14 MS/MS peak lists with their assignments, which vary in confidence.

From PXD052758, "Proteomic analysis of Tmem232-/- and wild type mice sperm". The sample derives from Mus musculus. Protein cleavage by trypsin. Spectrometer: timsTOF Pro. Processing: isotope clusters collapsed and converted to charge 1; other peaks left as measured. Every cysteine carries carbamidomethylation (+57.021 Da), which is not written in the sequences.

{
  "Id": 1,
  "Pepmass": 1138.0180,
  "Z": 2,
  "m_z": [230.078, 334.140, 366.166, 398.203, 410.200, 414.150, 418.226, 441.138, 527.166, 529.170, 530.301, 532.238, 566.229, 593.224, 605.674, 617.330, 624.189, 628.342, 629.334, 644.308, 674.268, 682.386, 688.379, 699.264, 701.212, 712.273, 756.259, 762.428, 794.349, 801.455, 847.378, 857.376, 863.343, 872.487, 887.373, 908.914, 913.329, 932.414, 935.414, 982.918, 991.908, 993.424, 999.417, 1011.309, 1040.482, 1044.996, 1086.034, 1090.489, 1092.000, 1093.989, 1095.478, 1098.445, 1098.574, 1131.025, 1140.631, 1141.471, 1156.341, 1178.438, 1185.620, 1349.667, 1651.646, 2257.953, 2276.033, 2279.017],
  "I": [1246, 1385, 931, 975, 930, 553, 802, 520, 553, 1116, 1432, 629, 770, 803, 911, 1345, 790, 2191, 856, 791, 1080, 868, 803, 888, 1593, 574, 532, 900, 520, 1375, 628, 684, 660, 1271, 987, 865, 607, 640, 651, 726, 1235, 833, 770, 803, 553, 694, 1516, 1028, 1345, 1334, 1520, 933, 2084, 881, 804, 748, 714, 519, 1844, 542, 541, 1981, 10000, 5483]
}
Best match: YM[+15.9949]ESNASQYSPEALASIQNR, probability 0.90
Fragment assignments: {"530.301": "y4+", "617.330": "y5+", "624.189": "b5-NH3+", "688.379": "y6+", "712.273": "b6+", "801.455": "y7+", "863.343": "b8-CH4SO+", "872.487": "y8+", "1098.574": "y10+", "1185.620": "y11+"}

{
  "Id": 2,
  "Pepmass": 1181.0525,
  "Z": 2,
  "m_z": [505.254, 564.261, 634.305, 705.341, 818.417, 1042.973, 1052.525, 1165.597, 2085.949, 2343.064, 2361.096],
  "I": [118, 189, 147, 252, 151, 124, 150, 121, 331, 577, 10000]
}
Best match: YIGTEGGGMDQSISFLAEEGTAK, probability 0.90
Fragment assignments: {"505.254": "y5+", "564.261": "b5+", "634.305": "y6+", "705.341": "y7+", "818.417": "y8+", "1042.973": "y21++", "1052.525": "y10+", "1165.597": "y11+"}

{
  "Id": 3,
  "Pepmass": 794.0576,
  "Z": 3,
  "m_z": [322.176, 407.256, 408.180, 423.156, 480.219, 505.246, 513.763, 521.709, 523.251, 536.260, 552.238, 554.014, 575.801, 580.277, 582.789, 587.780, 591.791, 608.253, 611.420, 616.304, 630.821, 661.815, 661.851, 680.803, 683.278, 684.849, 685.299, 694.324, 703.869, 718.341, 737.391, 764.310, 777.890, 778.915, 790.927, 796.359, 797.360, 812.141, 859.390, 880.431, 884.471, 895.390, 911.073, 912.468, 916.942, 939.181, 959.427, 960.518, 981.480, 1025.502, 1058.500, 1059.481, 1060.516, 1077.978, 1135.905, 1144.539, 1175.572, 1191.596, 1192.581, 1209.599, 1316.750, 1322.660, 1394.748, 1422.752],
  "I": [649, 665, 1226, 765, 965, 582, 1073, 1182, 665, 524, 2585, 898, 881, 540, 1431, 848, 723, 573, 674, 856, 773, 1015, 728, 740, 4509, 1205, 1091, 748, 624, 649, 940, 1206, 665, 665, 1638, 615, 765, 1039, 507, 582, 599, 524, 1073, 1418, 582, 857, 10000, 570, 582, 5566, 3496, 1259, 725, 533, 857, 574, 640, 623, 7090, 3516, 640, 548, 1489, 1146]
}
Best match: AELEHIAFNPSLVYLMDDFR, probability 0.90
Fragment assignments: {"480.219": "y7++", "552.238": "y4+", "580.277": "b5+", "661.851": "b12++", "683.278": "y5+", "796.359": "y6+", "959.427": "y7+", "1025.502": "b9+", "1058.500": "y8+", "1191.596": "b11-H2O+", "1192.581": "b11-NH3+", "1209.599": "b11+", "1322.660": "b12+"}

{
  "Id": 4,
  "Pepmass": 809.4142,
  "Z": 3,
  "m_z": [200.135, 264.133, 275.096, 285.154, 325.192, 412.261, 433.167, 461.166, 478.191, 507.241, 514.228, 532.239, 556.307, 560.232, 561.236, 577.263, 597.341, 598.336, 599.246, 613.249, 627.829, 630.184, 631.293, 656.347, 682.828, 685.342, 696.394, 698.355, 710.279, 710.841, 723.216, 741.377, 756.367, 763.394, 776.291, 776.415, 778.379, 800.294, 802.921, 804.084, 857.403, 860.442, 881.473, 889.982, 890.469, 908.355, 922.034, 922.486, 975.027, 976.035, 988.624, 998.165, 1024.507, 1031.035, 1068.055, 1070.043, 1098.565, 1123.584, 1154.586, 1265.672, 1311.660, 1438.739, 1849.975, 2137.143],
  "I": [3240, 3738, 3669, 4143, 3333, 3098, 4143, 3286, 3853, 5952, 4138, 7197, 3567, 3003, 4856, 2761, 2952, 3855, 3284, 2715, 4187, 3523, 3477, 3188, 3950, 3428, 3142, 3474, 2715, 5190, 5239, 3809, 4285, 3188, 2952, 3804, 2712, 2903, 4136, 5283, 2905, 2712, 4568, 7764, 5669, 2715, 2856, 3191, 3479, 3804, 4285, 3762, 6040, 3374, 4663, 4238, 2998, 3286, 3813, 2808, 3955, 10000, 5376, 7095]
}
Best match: QYGEVANLLQGVMNVLEHFHK, probability 0.90
Fragment assignments: {"264.133": "a2+", "285.154": "internal VAN", "461.166": "b4-NH3+", "478.191": "b4+", "560.232": "b5-NH3+", "577.263": "b5+", "776.415": "y13++", "857.403": "b8-H2O+", "881.473": "y15-NH3++", "889.982": "y15++", "975.027": "y17++", "1031.035": "y18-NH3++", "1068.055": "y19++", "1098.565": "b10-H2O+", "1154.586": "y9+", "1438.739": "y12+", "1849.975": "y16+"}

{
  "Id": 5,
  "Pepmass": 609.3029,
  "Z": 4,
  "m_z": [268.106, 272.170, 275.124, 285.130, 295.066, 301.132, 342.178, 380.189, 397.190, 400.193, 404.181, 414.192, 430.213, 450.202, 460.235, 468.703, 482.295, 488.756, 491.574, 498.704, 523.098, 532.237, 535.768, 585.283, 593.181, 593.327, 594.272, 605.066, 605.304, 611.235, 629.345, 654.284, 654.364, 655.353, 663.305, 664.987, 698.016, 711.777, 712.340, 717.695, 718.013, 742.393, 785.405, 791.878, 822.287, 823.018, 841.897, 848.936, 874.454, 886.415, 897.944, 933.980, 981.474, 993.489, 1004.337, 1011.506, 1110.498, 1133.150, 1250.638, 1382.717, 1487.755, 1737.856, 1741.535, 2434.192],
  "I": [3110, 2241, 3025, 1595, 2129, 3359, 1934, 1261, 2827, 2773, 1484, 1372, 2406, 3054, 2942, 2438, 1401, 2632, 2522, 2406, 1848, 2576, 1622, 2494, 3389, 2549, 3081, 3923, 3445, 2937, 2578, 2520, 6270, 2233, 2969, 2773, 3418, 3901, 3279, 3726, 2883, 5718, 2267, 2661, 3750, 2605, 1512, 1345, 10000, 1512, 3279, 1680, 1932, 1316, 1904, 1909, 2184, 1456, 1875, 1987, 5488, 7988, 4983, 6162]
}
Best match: FHHFQHLAELYHGYQTIHR, probability 0.90
Fragment assignments: {"285.130": "b2+", "404.181": "b3-H2O+", "594.272": "b14+++", "654.364": "y5+", "712.340": "b11++", "874.454": "y7+", "993.489": "y8-H2O+", "1011.506": "y8+", "1487.755": "y12+", "1737.856": "y14+"}

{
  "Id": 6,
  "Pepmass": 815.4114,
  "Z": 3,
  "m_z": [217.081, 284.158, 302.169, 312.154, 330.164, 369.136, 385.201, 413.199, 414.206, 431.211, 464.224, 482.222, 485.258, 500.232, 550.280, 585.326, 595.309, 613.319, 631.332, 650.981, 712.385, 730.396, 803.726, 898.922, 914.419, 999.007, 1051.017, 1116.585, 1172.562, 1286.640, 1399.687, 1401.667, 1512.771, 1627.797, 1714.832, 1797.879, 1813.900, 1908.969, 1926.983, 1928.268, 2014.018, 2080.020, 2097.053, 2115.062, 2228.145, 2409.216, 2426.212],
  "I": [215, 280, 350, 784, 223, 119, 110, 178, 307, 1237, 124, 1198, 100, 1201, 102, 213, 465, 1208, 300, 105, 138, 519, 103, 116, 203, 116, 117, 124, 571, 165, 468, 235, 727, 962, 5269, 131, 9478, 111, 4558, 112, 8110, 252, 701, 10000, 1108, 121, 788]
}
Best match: DTITSIVSDLNIRENNCPVGAR, probability 0.90
Fragment assignments: {"217.081": "b2+", "302.169": "a3+", "312.154": "b3-H2O+", "330.164": "b3+", "413.199": "b4-H2O+", "431.211": "b4+", "500.232": "b5-H2O+", "613.319": "b6-H2O+", "631.332": "b6+", "712.385": "b7-H2O+", "730.396": "b7+", "999.007": "y18-NH3++", "1172.562": "y10+", "1399.687": "y12+", "1512.771": "y13+", "1627.797": "y14+", "1714.832": "y15+", "1813.900": "y16+", "1908.969": "y17-H2O+", "1926.983": "y17+", "2014.018": "y18+", "2097.053": "y19-H2O+", "2115.062": "y19+", "2228.145": "y20+"}

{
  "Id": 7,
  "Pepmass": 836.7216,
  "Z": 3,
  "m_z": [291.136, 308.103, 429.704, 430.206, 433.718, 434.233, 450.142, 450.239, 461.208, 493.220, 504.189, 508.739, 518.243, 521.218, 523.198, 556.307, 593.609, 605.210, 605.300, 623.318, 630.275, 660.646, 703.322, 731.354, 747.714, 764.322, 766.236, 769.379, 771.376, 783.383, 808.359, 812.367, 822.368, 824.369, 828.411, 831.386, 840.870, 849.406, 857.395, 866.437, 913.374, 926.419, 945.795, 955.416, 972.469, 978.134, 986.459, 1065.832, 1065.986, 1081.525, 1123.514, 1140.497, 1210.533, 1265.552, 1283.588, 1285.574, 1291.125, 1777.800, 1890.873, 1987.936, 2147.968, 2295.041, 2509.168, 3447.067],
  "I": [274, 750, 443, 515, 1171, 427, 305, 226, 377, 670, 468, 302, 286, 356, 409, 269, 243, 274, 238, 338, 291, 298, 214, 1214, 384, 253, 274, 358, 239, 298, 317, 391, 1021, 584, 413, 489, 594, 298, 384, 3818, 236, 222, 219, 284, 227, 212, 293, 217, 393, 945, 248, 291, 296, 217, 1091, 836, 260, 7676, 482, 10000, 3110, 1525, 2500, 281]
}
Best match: VNFCPLPPEHCYQPPGVPEDR, probability 0.90
Fragment assignments: {"433.718": "y8++", "493.220": "a4+", "504.189": "b4-NH3+", "518.243": "internal FCPL", "521.218": "b4+", "731.354": "b6+", "769.379": "y7+", "828.411": "b7+", "840.870": "y14++", "849.406": "y8-NH3+", "866.437": "y8+", "1065.986": "y18-NH3++", "1777.800": "y15+", "1890.873": "y16+", "1987.936": "y17+", "2147.968": "y18+", "2295.041": "y19+"}

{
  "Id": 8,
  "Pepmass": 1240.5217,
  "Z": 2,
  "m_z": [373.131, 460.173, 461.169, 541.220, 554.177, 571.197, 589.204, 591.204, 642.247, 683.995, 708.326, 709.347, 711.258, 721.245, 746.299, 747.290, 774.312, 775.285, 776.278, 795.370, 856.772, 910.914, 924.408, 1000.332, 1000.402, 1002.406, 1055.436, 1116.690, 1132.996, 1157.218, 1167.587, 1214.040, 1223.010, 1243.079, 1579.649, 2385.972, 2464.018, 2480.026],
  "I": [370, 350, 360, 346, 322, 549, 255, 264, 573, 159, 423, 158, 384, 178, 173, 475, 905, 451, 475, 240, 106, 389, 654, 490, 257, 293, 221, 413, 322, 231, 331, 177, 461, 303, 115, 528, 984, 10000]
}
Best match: ESENEANPEEQGLEESGEEFAR, probability 0.90
Fragment assignments: {"460.173": "b4+", "571.197": "b5-H2O+", "589.204": "b5+", "642.247": "b6-H2O+", "708.326": "y6+", "746.299": "a7+", "774.312": "b7+", "795.370": "y7+", "910.914": "y16++", "924.408": "y8+", "1000.402": "b9+"}

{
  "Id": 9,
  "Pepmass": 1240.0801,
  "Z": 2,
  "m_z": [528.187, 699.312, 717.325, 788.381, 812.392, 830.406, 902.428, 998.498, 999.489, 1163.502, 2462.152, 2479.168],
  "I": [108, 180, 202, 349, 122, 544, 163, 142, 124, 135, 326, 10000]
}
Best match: CVDALSAISVQTATCNPEAESQK, probability 0.60; else something unlisted, probability 0.40
Fragment assignments: {"699.312": "b7-H2O+", "717.325": "b7+", "788.381": "y7+", "812.392": "b8-H2O+", "830.406": "b8+", "902.428": "y8+", "998.498": "b10-H2O+", "1163.502": "y10+"}

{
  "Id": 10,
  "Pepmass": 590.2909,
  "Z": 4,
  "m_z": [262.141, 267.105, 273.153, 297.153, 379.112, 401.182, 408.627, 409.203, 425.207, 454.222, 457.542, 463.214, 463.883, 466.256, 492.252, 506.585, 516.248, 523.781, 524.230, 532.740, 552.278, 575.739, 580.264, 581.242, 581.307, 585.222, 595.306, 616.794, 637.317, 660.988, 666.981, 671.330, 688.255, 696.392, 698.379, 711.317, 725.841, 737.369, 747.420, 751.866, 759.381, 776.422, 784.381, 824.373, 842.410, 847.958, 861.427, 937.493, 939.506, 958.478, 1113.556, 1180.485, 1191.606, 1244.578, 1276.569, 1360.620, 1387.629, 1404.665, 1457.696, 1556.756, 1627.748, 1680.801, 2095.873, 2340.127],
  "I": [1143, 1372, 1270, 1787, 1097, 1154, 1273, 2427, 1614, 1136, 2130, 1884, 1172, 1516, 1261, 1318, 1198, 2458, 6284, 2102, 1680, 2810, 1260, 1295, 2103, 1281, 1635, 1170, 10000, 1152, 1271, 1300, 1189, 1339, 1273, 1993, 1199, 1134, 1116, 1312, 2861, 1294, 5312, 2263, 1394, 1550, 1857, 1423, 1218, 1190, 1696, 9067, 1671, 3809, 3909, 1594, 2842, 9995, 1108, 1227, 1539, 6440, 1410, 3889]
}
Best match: KVDTHGWLHTNDLGFLDFDK, probability 0.90
Fragment assignments: {"262.141": "y2+", "409.203": "y3+", "506.585": "b13+++", "524.230": "y4+", "581.307": "b5+", "637.317": "y5+", "759.381": "b13++", "784.381": "y6+", "824.373": "y7-NH3+", "861.427": "b15++", "937.493": "b8+", "1387.629": "b12-NH3+", "1404.665": "b12+", "1556.756": "b14-H2O+"}

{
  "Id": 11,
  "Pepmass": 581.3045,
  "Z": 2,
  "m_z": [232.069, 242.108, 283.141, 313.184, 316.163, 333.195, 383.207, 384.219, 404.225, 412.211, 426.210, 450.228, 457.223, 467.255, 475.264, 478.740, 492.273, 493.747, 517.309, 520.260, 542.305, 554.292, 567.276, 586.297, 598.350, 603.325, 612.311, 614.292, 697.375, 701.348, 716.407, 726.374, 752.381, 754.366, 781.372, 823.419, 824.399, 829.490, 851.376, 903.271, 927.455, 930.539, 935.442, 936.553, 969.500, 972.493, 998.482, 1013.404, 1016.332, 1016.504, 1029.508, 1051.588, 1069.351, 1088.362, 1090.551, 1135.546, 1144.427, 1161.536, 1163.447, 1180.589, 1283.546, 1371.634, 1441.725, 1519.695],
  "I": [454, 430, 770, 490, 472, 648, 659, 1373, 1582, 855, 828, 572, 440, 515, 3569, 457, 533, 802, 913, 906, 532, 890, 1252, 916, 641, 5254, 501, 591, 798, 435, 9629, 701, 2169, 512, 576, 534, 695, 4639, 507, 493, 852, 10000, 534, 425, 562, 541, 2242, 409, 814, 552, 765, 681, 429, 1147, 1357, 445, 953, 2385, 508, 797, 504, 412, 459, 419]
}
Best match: ACTIIQAAWK, probability 0.99
Fragment assignments: {"313.184": "internal IQA", "316.163": "y2-NH3+", "333.195": "y2+", "404.225": "y3+", "475.264": "y4+", "586.297": "y5-NH3+", "603.325": "y5+", "716.407": "y6+", "829.490": "y7+", "930.539": "y8+", "998.482": "b9-NH3+", "1090.551": "y9+"}

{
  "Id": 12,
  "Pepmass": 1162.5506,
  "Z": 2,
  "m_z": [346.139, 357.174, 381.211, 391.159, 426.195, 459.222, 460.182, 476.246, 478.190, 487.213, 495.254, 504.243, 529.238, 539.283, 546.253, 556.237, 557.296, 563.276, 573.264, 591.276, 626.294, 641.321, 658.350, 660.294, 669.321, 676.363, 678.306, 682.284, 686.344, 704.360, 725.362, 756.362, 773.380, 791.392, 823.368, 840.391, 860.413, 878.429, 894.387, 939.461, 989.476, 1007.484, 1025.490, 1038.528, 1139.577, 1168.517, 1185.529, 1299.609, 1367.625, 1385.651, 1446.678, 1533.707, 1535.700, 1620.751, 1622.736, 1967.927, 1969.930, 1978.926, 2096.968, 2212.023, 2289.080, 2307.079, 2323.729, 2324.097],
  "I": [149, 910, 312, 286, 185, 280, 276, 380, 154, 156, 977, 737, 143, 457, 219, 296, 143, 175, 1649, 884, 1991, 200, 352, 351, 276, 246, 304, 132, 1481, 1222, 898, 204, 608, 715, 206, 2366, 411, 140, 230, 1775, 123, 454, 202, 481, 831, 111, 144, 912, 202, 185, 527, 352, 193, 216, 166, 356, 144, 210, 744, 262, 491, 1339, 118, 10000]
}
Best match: INEFSISSFCTVVDVMNFSK, probability 0.99
Fragment assignments: {"357.174": "b3+", "381.211": "y3+", "391.159": "internal NEF", "476.246": "a4+", "478.190": "internal NEFS", "487.213": "b4-NH3+", "495.254": "y4+", "504.243": "b4+", "573.264": "b5-H2O+", "591.276": "b5+", "626.294": "y5+", "676.363": "a6+", "686.344": "b6-H2O+", "704.360": "b6+", "725.362": "y6+", "773.380": "b7-H2O+", "791.392": "b7+", "823.368": "y7-NH3+", "840.391": "y7+", "860.413": "b8-H2O+", "878.429": "b8+", "939.461": "y8+", "1007.484": "b9-H2O+", "1025.490": "b9+", "1038.528": "y9+", "1139.577": "y10+", "1185.529": "b10+", "1299.609": "y11+", "1367.625": "b12-H2O+", "1385.651": "b12+", "1446.678": "y12+", "1533.707": "y13+", "1620.751": "y14+", "1967.927": "y17+", "2096.968": "y18+", "2324.097": "prec+"}

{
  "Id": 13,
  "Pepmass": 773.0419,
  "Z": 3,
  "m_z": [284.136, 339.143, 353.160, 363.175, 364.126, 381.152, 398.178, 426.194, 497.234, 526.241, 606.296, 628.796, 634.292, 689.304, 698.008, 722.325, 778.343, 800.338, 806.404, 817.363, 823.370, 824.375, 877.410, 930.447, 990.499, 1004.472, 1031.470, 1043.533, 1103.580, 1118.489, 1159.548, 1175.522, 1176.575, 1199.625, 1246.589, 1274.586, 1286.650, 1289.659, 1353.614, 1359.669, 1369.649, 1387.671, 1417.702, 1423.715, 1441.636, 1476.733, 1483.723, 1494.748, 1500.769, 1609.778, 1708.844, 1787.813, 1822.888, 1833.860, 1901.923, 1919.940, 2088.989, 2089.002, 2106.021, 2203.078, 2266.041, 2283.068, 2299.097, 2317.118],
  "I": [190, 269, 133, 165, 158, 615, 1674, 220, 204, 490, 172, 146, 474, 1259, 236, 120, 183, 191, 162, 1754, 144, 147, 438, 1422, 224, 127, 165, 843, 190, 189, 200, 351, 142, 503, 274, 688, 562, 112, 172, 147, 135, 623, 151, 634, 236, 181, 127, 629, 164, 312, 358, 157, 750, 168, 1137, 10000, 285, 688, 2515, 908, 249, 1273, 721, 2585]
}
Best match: NPWPNVDAHSGVLLQYYGMR, probability 0.99
Fragment assignments: {"363.175": "y3+", "381.152": "b3-NH3+", "398.178": "b3+", "497.234": "internal PNVDA", "526.241": "y4+", "628.796": "b12-H2O++", "634.292": "internal PNVDAH", "689.304": "y5+", "800.338": "y6-NH3+", "806.404": "b15-NH3++", "817.363": "y6+", "823.370": "b7+", "824.375": "b7+ M+1", "930.447": "y7+", "1031.470": "b9+", "1043.533": "y8+", "1118.489": "b10+", "1175.522": "b11+", "1199.625": "y10+", "1246.589": "a12+", "1274.586": "b12+", "1286.650": "y11+", "1359.669": "a13+", "1369.649": "b13-H2O+", "1387.671": "b13+", "1423.715": "y12+", "1476.733": "y13-H2O+", "1483.723": "b14-NH3+", "1494.748": "y13+", "1500.769": "b14+", "1609.778": "y14+", "1708.844": "y15+", "1822.888": "y16+", "1901.923": "y17-H2O+", "1919.940": "y17+", "2089.002": "y18-NH3+", "2106.021": "y18+", "2203.078": "y19+", "2317.118": "prec+"}

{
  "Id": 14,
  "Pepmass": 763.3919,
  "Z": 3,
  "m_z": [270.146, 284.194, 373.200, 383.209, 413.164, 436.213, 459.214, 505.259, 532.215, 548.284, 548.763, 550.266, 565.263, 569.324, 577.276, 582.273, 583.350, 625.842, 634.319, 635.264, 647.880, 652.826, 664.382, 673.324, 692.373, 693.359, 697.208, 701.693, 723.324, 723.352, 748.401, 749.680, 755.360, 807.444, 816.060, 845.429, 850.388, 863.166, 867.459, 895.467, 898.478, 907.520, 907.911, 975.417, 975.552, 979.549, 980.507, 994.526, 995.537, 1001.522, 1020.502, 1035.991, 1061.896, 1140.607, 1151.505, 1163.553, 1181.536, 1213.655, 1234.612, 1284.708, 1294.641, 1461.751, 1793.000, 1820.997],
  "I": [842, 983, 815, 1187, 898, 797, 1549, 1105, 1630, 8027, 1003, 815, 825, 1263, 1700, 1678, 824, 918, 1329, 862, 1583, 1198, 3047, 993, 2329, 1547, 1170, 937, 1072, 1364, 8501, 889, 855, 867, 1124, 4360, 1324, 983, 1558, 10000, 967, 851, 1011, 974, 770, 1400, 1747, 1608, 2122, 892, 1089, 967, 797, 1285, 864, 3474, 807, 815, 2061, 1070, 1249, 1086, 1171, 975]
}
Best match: AELQHIATDDSLVFTVPEFR, probability 0.90
Fragment assignments: {"373.200": "b7-H2O++", "548.284": "y4+", "582.273": "b11-H2O++", "664.382": "a6+", "692.373": "b6+", "748.401": "y6+", "895.467": "y7+", "994.526": "y8+", "1163.553": "b11-H2O+", "1181.536": "b11+", "1294.641": "b12+"}